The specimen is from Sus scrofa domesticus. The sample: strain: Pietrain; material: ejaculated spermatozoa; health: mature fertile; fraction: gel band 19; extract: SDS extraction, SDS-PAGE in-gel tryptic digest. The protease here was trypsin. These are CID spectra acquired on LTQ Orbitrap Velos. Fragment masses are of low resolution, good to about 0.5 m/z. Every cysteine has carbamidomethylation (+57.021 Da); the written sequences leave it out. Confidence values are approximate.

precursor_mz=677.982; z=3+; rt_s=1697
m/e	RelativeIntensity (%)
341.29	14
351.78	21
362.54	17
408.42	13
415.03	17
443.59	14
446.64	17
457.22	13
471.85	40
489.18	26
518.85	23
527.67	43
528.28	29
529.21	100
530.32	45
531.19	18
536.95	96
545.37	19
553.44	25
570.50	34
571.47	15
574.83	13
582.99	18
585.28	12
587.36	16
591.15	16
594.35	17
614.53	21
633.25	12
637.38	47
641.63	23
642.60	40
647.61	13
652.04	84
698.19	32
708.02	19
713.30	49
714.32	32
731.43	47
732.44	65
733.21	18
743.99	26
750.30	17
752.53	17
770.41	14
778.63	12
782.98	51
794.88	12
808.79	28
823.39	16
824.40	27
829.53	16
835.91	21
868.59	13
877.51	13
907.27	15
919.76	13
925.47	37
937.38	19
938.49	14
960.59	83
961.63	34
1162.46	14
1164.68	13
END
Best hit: unknown